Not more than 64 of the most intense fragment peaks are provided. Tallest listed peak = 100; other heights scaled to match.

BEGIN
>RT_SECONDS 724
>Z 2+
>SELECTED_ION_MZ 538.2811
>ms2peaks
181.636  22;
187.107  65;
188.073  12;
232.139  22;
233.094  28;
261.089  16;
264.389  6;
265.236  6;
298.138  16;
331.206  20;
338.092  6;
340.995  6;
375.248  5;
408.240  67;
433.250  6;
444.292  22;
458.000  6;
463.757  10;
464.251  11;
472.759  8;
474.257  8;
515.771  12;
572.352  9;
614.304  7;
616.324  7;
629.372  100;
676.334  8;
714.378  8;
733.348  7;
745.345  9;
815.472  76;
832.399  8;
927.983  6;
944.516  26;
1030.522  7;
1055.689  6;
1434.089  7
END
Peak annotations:
y(2)	232.139
a(2)	233.094
b(2)	261.089
y(3)	331.206
y(7)^2	408.240
y(4)	444.292
y(8)-18^2	463.757
y(8)-17^2	464.251
y(8)^2	472.759
y(5)	572.352
y(6)	629.372
b(6)	745.345
y(7)	815.472
y(8)	944.516
Likeliest peptide: MEK(cm)GQIVGR
Confidence in the match: 75%
Other possibilities: none found
Observed mass: 1074.548 Da

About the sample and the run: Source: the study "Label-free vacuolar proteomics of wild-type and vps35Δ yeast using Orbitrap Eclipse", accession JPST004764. Sample from Saccharomyces cerevisiae. Sample conditions: strain: BY4741; material: isolated vacuoles; genotype: vps35 deletion; time: stationary phase. The peptides result from digestion with trypsin. MS2 spectra: HCD, acquired on Orbitrap Eclipse.